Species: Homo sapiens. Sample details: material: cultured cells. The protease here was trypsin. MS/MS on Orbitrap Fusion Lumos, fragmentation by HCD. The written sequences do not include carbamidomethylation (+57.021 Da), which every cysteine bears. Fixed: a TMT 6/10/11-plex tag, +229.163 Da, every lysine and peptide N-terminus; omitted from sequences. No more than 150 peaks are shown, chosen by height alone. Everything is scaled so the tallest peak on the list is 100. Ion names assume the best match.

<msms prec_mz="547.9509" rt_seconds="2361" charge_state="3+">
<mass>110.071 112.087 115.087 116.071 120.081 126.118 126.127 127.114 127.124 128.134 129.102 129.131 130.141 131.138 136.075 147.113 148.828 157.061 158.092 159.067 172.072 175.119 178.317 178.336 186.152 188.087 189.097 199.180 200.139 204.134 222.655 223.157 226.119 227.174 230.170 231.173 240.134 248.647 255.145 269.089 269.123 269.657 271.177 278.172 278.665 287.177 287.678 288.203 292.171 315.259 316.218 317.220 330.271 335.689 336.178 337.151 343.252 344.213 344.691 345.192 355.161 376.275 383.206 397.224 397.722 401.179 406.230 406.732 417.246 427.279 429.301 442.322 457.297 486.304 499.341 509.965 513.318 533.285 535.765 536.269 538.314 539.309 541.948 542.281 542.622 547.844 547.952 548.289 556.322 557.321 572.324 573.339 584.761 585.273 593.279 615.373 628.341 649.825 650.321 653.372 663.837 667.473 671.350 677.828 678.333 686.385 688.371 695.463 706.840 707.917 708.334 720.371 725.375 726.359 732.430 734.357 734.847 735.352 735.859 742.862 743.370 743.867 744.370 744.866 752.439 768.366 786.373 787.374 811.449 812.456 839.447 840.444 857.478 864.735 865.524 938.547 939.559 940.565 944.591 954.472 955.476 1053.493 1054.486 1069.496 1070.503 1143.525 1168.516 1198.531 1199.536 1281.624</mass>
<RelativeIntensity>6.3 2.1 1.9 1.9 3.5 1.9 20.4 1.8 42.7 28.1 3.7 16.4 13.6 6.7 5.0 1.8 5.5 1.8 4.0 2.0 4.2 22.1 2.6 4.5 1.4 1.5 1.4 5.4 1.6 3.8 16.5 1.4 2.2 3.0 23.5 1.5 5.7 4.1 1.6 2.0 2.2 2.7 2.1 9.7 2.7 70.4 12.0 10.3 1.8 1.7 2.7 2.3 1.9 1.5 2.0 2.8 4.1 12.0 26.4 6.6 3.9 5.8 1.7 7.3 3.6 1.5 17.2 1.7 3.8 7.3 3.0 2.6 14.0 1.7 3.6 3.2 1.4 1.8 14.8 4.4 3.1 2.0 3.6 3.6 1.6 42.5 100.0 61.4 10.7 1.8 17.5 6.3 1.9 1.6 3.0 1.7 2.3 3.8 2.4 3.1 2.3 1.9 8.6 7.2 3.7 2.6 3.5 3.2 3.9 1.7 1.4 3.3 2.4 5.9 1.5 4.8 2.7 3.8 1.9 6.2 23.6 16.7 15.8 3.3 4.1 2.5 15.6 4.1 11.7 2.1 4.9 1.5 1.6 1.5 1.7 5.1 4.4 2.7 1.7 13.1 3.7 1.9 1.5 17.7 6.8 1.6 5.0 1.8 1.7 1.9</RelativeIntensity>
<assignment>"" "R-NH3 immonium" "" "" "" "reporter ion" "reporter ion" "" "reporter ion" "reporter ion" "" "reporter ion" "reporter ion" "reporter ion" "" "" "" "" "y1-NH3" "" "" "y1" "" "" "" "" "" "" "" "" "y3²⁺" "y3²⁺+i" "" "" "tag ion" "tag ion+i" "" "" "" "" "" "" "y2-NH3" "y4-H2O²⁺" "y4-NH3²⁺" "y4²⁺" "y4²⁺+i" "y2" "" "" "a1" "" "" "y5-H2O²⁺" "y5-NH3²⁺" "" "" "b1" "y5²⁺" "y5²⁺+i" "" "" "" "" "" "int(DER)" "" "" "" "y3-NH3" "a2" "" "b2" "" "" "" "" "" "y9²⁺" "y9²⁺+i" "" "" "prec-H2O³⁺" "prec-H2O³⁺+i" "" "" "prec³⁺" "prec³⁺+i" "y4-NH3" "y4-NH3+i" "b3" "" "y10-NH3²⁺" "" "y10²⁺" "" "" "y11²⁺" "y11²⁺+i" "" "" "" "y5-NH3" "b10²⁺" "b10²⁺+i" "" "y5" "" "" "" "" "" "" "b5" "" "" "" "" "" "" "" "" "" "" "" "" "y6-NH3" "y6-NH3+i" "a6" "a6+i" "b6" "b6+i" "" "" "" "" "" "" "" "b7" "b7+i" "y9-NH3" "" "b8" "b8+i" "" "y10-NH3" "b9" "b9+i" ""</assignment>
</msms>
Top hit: NLDD[Dehydrated]GIDDERLR
Match confidence: fairly high, 85%
Modifications: dehydration on D4
Elemental formula: C65[13C]4H113N20[15N]O25
Calculated monoisotopic mass: 1640.8321 Da
Explained intensity: 67%
Backbone bonds with an ion: 10 of 11
Observed mass: 1640.831 Da